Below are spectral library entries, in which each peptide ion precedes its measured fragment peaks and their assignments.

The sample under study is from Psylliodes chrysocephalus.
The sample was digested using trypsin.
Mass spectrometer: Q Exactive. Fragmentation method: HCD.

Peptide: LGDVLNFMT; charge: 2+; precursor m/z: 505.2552
peak_mz 70.066 abundance 3
peak_mz 72.081 abundance 17 ion imm V
peak_mz 74.061 abundance 14 ion imm T
peak_mz 84.045 abundance 2
peak_mz 84.081 abundance 2
peak_mz 86.097 abundance 62 ion imm L/I
peak_mz 87.056 abundance 2 ion imm N
peak_mz 102.055 abundance 17 ion y1-H2O
peak_mz 104.045 abundance 2
peak_mz 104.053 abundance 92 ion imm M
peak_mz 110.071 abundance 4
peak_mz 120.066 abundance 68 ion y1
peak_mz 120.081 abundance 100 ion imm F
peak_mz 129.102 abundance 4
peak_mz 136.076 abundance 5
peak_mz 143.118 abundance 4 ion a2
peak_mz 146.064 abundance 2
peak_mz 147.113 abundance 4
peak_mz 171.113 abundance 10 ion b2
peak_mz 185.165 abundance 2 ion internal VL-CO
peak_mz 187.107 abundance 6 ion internal DV-CO
peak_mz 187.144 abundance 2
peak_mz 199.180 abundance 2
peak_mz 203.118 abundance 5
peak_mz 213.159 abundance 6 ion internal VL
peak_mz 215.102 abundance 2 ion internal DV
peak_mz 227.175 abundance 2
peak_mz 228.135 abundance 10 ion internal LN
peak_mz 233.095 abundance 11 ion y2-H2O
peak_mz 234.123 abundance 7 ion internal NF-CO
peak_mz 247.074 abundance 2
peak_mz 251.106 abundance 14 ion y2
peak_mz 262.119 abundance 9 ion internal NF
peak_mz 267.149 abundance 4
peak_mz 272.124 abundance 9 ion internal GDV
peak_mz 279.115 abundance 7 ion internal FM
peak_mz 284.170 abundance 2
peak_mz 286.139 abundance 26 ion b3
peak_mz 305.108 abundance 6
peak_mz 306.671 abundance 2
peak_mz 327.201 abundance 5 ion internal VLN
peak_mz 340.186 abundance 2
peak_mz 357.214 abundance 18 ion a4
peak_mz 375.203 abundance 11 ion internal LNF
peak_mz 380.162 abundance 10 ion y3-H2O
peak_mz 385.207 abundance 17 ion b4
peak_mz 393.159 abundance 6 ion internal NFM
peak_mz 410.171 abundance 2
peak_mz 433.210 abundance 2
peak_mz 470.297 abundance 2 ion a5
peak_mz 471.255 abundance 2
peak_mz 482.225 abundance 5
peak_mz 487.256 abundance 2
peak_mz 494.204 abundance 7 ion y4-H2O
peak_mz 498.288 abundance 6 ion b5
peak_mz 499.250 abundance 5
peak_mz 567.308 abundance 2
peak_mz 595.307 abundance 7 ion b6-NH3
peak_mz 607.294 abundance 2 ion y5-H2O
peak_mz 612.339 abundance 10 ion b6
peak_mz 629.291 abundance 8
peak_mz 646.317 abundance 5
peak_mz 742.382 abundance 8 ion b7-NH3
peak_mz 759.406 abundance 9 ion b7
Match probability: 0.99

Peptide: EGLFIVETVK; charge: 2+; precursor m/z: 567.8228
peak_mz 83.710 abundance 4
peak_mz 84.045 abundance 12 ion imm E-H2O
peak_mz 84.081 abundance 6 ion imm K-NH3
peak_mz 86.097 abundance 100 ion imm L/I
peak_mz 101.071 abundance 10
peak_mz 102.055 abundance 6 ion a1
peak_mz 104.053 abundance 5
peak_mz 110.072 abundance 7
peak_mz 120.081 abundance 76 ion imm F
peak_mz 129.102 abundance 12 ion y1-H2O
peak_mz 130.086 abundance 7 ion y1-NH3
peak_mz 136.076 abundance 20
peak_mz 143.118 abundance 8
peak_mz 147.113 abundance 15 ion y1
peak_mz 157.133 abundance 4
peak_mz 159.092 abundance 8
peak_mz 169.060 abundance 7 ion b2-H2O
peak_mz 169.133 abundance 4
peak_mz 171.149 abundance 4
peak_mz 173.129 abundance 5 ion internal TV-CO
peak_mz 175.119 abundance 12
peak_mz 185.129 abundance 7
peak_mz 185.165 abundance 5 ion internal IV-CO
peak_mz 187.072 abundance 23 ion b2
peak_mz 187.144 abundance 34
peak_mz 197.128 abundance 6
peak_mz 199.108 abundance 4
peak_mz 200.103 abundance 6
peak_mz 201.088 abundance 7
peak_mz 201.124 abundance 12 ion internal TV
peak_mz 207.112 abundance 7
peak_mz 213.159 abundance 4 ion internal IV
peak_mz 215.139 abundance 16
peak_mz 217.137 abundance 5
peak_mz 229.118 abundance 6 ion internal VE
peak_mz 233.113 abundance 4
peak_mz 233.165 abundance 18 ion internal LF-CO
peak_mz 235.108 abundance 18
peak_mz 242.150 abundance 5
peak_mz 246.181 abundance 5 ion y2
peak_mz 249.160 abundance 5
peak_mz 254.151 abundance 6
peak_mz 261.159 abundance 9 ion internal LF
peak_mz 267.147 abundance 6
peak_mz 282.146 abundance 5 ion b3-H2O
peak_mz 300.155 abundance 11 ion b3
peak_mz 312.156 abundance 4 ion internal VET-H2O
peak_mz 330.166 abundance 4 ion internal VET
peak_mz 347.228 abundance 10 ion y3
peak_mz 348.192 abundance 13
peak_mz 401.217 abundance 10
peak_mz 429.213 abundance 13 ion b4-H2O
peak_mz 470.767 abundance 6
peak_mz 476.271 abundance 13 ion y4
peak_mz 575.340 abundance 37 ion y5
peak_mz 600.825 abundance 9
peak_mz 636.350 abundance 4
peak_mz 688.425 abundance 30 ion y6
peak_mz 690.379 abundance 5
peak_mz 743.414 abundance 4
peak_mz 770.383 abundance 6
peak_mz 803.466 abundance 5
peak_mz 835.493 abundance 21 ion y7
peak_mz 901.415 abundance 4
Match probability: 0.99

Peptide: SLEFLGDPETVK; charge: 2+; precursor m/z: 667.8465
peak_mz 101.071 abundance 16
peak_mz 102.055 abundance 11 ion imm E
peak_mz 110.072 abundance 13
peak_mz 120.081 abundance 20 ion imm F
peak_mz 129.102 abundance 28 ion y1-H2O
peak_mz 130.087 abundance 10 ion y1-NH3
peak_mz 136.076 abundance 14
peak_mz 147.113 abundance 22 ion y1
peak_mz 155.081 abundance 11
peak_mz 173.093 abundance 11
peak_mz 173.128 abundance 100 ion a2
peak_mz 183.076 abundance 17
peak_mz 195.088 abundance 7
peak_mz 200.103 abundance 15
peak_mz 201.123 abundance 76 ion b2
peak_mz 215.139 abundance 8 ion internal LE-CO
peak_mz 231.114 abundance 6
peak_mz 233.164 abundance 6 ion internal FL-CO
peak_mz 239.114 abundance 14
peak_mz 243.133 abundance 11 ion internal LE
peak_mz 246.180 abundance 5 ion y2
peak_mz 247.107 abundance 6
peak_mz 249.123 abundance 13
peak_mz 260.197 abundance 10
peak_mz 261.158 abundance 7 ion internal FL
peak_mz 274.122 abundance 18
peak_mz 276.118 abundance 26
peak_mz 279.134 abundance 49
peak_mz 296.196 abundance 15
peak_mz 311.135 abundance 32
peak_mz 328.149 abundance 5 ion internal PET
peak_mz 329.147 abundance 8
peak_mz 330.166 abundance 50 ion b3
peak_mz 341.145 abundance 6
peak_mz 347.228 abundance 9 ion y3
peak_mz 372.190 abundance 8 ion internal LEF-H2O
peak_mz 388.210 abundance 6
peak_mz 389.204 abundance 10
peak_mz 390.201 abundance 7 ion internal LEF
peak_mz 392.221 abundance 9
peak_mz 393.220 abundance 5
peak_mz 435.221 abundance 6
peak_mz 459.221 abundance 5 ion b4-H2O
peak_mz 477.234 abundance 14 ion b4
peak_mz 505.298 abundance 8
peak_mz 560.307 abundance 9
peak_mz 573.324 abundance 87 ion y5
peak_mz 581.251 abundance 5
peak_mz 594.648 abundance 6
peak_mz 640.857 abundance 11
peak_mz 688.351 abundance 9 ion y6
peak_mz 697.363 abundance 6
peak_mz 697.870 abundance 9
peak_mz 698.368 abundance 21
peak_mz 721.341 abundance 6
peak_mz 745.372 abundance 68 ion y7
peak_mz 754.413 abundance 7
peak_mz 754.912 abundance 15
peak_mz 759.377 abundance 18
peak_mz 836.440 abundance 10
peak_mz 858.456 abundance 34 ion y8
peak_mz 872.514 abundance 6
peak_mz 1005.523 abundance 30 ion y9
peak_mz 1134.570 abundance 16 ion y10
Match probability: 0.99

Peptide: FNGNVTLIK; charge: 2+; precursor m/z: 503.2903
peak_mz 70.066 abundance 3
peak_mz 72.081 abundance 12 ion imm V
peak_mz 84.045 abundance 2
peak_mz 84.081 abundance 6 ion imm K-NH3
peak_mz 86.097 abundance 23 ion imm L/I
peak_mz 87.056 abundance 2 ion imm N
peak_mz 88.040 abundance 2
peak_mz 120.081 abundance 100 ion imm F
peak_mz 129.103 abundance 9 ion y1-H2O
peak_mz 130.086 abundance 11 ion y1-NH3
peak_mz 136.076 abundance 1
peak_mz 147.113 abundance 31 ion y1
peak_mz 159.092 abundance 3
peak_mz 165.102 abundance 5
peak_mz 172.072 abundance 5 ion internal NG
peak_mz 173.128 abundance 3 ion internal VT-CO
peak_mz 175.087 abundance 3
peak_mz 175.119 abundance 3
peak_mz 189.086 abundance 1
peak_mz 197.128 abundance 3 ion internal TL-H2O
peak_mz 201.123 abundance 3 ion internal VT
peak_mz 214.155 abundance 4
peak_mz 215.138 abundance 3 ion internal TL
peak_mz 217.098 abundance 16
peak_mz 219.149 abundance 1
peak_mz 229.129 abundance 3
peak_mz 234.123 abundance 4 ion a2
peak_mz 243.110 abundance 1
peak_mz 245.092 abundance 10 ion b2-NH3
peak_mz 246.181 abundance 1
peak_mz 260.197 abundance 10 ion y2
peak_mz 262.118 abundance 12 ion b2
peak_mz 271.139 abundance 1 ion internal GNV
peak_mz 296.196 abundance 1
peak_mz 371.135 abundance 6
peak_mz 372.187 abundance 2 ion internal GNVT
peak_mz 373.281 abundance 6 ion y3
peak_mz 383.189 abundance 3
peak_mz 416.155 abundance 4 ion b4-NH3
peak_mz 457.249 abundance 5
peak_mz 467.260 abundance 4
peak_mz 470.203 abundance 2
peak_mz 474.329 abundance 10 ion y4
peak_mz 476.254 abundance 2
peak_mz 477.256 abundance 2
peak_mz 485.270 abundance 3
peak_mz 486.263 abundance 1
peak_mz 493.211 abundance 2
peak_mz 528.288 abundance 2
peak_mz 564.277 abundance 1
peak_mz 573.398 abundance 5 ion y5
peak_mz 687.437 abundance 2 ion y6
peak_mz 744.461 abundance 17 ion y7
peak_mz 759.399 abundance 1
peak_mz 765.369 abundance 5
peak_mz 769.361 abundance 3
peak_mz 823.462 abundance 1
peak_mz 824.453 abundance 2
peak_mz 841.479 abundance 5 ion y8-NH3
peak_mz 858.504 abundance 10 ion y8
peak_mz 868.428 abundance 1
peak_mz 869.462 abundance 1
Match probability: 0.99

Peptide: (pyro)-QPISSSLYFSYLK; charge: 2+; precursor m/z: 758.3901
peak_mz 110.072 abundance 28
peak_mz 120.081 abundance 24 ion imm F
peak_mz 129.102 abundance 26 ion y1-H2O
peak_mz 130.086 abundance 23 ion y1-NH3
peak_mz 136.076 abundance 20 ion imm Y
peak_mz 147.113 abundance 44 ion y1
peak_mz 157.061 abundance 16
peak_mz 157.133 abundance 41
peak_mz 173.128 abundance 46 ion internal IS-CO
peak_mz 175.119 abundance 8
peak_mz 181.097 abundance 39 ion a2
peak_mz 183.113 abundance 18 ion internal IS-H2O
peak_mz 183.149 abundance 21 ion internal PI-CO
peak_mz 185.128 abundance 17
peak_mz 200.139 abundance 8
peak_mz 201.123 abundance 41 ion internal IS
peak_mz 209.092 abundance 74 ion b2
peak_mz 211.144 abundance 15 ion internal PI
peak_mz 223.155 abundance 36
peak_mz 228.134 abundance 9
peak_mz 244.093 abundance 13
peak_mz 245.075 abundance 10
peak_mz 249.159 abundance 9
peak_mz 251.104 abundance 12 ion internal SY
peak_mz 251.150 abundance 50
peak_mz 260.197 abundance 40 ion y2
peak_mz 270.145 abundance 13
peak_mz 294.181 abundance 100 ion a3
peak_mz 316.113 abundance 12
peak_mz 322.176 abundance 19 ion b3
peak_mz 325.186 abundance 16
peak_mz 332.208 abundance 22
peak_mz 350.219 abundance 16
peak_mz 357.175 abundance 13
peak_mz 364.186 abundance 18 ion internal SLY
peak_mz 380.159 abundance 17 ion internal YFS-H2O
peak_mz 381.214 abundance 16 ion a4
peak_mz 391.198 abundance 30 ion b4-H2O
peak_mz 398.170 abundance 15 ion internal YFS
peak_mz 409.208 abundance 86 ion b4
peak_mz 423.261 abundance 36 ion y3
peak_mz 433.206 abundance 9
peak_mz 438.273 abundance 10
peak_mz 460.218 abundance 31
peak_mz 478.230 abundance 26 ion b5-H2O
peak_mz 504.318 abundance 24
peak_mz 510.293 abundance 68 ion y4
peak_mz 547.250 abundance 28
peak_mz 565.257 abundance 19 ion b6-H2O
peak_mz 657.361 abundance 63 ion y5
peak_mz 678.344 abundance 18 ion b7-H2O
peak_mz 729.429 abundance 16
peak_mz 820.423 abundance 92 ion y6
peak_mz 933.508 abundance 38 ion y7
peak_mz 1018.602 abundance 16
peak_mz 1020.540 abundance 81 ion y8
peak_mz 1086.614 abundance 9
peak_mz 1107.571 abundance 62 ion y9
peak_mz 1158.576 abundance 13
peak_mz 1165.667 abundance 11
peak_mz 1176.586 abundance 9 ion y10-H2O
peak_mz 1194.603 abundance 69 ion y10
peak_mz 1264.735 abundance 22
peak_mz 1307.698 abundance 10 ion y11
Match probability: 0.99